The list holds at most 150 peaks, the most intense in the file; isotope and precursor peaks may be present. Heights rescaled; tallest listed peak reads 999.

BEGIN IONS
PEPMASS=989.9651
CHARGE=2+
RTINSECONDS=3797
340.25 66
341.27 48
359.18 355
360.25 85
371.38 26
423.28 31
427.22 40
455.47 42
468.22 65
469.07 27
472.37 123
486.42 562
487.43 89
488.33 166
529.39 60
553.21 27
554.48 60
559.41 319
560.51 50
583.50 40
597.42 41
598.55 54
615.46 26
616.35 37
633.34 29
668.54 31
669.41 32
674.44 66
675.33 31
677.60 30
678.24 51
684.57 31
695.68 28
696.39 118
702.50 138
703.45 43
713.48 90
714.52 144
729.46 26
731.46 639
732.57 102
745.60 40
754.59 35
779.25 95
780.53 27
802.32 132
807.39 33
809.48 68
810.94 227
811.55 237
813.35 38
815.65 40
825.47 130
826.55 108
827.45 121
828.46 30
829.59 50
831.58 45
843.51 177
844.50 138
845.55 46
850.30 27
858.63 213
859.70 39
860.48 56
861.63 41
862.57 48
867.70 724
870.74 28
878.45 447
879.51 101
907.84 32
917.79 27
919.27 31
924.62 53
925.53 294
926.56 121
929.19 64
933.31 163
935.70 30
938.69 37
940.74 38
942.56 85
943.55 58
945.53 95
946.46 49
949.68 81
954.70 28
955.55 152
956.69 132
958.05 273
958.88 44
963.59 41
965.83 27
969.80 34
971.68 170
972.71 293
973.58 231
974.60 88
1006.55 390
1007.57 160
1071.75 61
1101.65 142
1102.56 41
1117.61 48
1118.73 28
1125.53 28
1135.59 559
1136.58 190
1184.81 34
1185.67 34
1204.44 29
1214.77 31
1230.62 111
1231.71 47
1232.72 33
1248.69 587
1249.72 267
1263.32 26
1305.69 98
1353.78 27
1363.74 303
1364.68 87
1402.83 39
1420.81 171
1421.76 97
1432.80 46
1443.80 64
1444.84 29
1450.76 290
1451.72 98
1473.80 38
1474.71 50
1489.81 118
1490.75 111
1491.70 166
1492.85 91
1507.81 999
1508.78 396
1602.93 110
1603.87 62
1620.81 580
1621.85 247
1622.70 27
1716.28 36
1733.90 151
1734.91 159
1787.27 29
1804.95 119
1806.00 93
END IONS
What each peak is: 488.33 y_4 | 559.41 y_5 | 674.44 y_6 | 878.45 y_8 | 1006.55 y_9 | 1135.59 y_10 | 1248.69 y_11 | 1363.74 y_12 | 1450.76 y_13 | 1507.81 y_14 | 1620.81 y_15 | 810.94 y_15²⁺ | 867.70 y_16²⁺ | 933.31 y_17²⁺ | 359.18 b_3 | 472.37 b_4 | 529.39 b_5 | 616.35 b_6 | 844.50 b_8 | 973.58 b_9 | 1101.65 b_10 | 1305.69 b_12 | 1420.81 b_13 | 1491.70 b_14 | 1804.95 b_17 | 860.48 y_8-H2O | 1117.61 y_10-H2O | 1432.80 y_13-H2O | 455.47 b_4-NH3 | 827.45 b_8-NH3 | 955.55 b_9-H2O | 1473.80 b_14-H2O | 1474.71 b_14-NH3 | 945.53 a_9 | 713.48 y_7-H2O or b_7-H2O | 714.52 y_7-NH3 or b_7-NH3 | 731.46 y_7 or b_7 | 1230.62 b_11-H2O or y_11-H2O | 1733.90 y_16 or b_16 | 360.25 b_3 iso1 | 560.51 y_5 iso1 | 675.33 y_6 iso1 | 828.46 b_8-NH3 iso1 | 845.55 b_8 iso1 | 879.51 y_8 iso1 | 974.60 b_9 iso1 | 1007.57 y_9 iso1 | 1102.56 b_10 iso1 | 1118.73 y_10-H2O iso1 | 1136.58 y_10 iso1 | 1249.72 y_11 iso1 | 1364.68 y_12 iso1 | 1421.76 b_13 iso1 | 1451.72 y_13 iso1 | 1492.85 b_14 iso1 | 1508.78 y_14 iso1 | 1621.85 y_15 iso1 | 1806.00 b_17 iso1
Proposed peptide: NMLLGSDLEQM(+15.99)GDAELAR
Reliability: secure, 99%
Mods: oxidation on M11; Chemical formula: C80H135N23O31S2; Share of listed intensity explained: 63%; Bond coverage: 14 of 17; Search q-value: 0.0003; Observed mass: 1977.916 Da

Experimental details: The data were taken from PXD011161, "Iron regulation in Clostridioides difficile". The sample originates from Clostridioides difficile 050-P50-2011. The sample: material: cells (cytoplasmic proteome); genotype: wild type; treatment: high iron; dose: 15 µM iron; time: exponential growth phase; medium: Clostridium difficile minimal medium (CDMM). For digestion, trypsin was used. Spectra from LTQ Orbitrap Elite, fragmentation method CID. Fragment masses are of low resolution, good to about 0.5 m/z.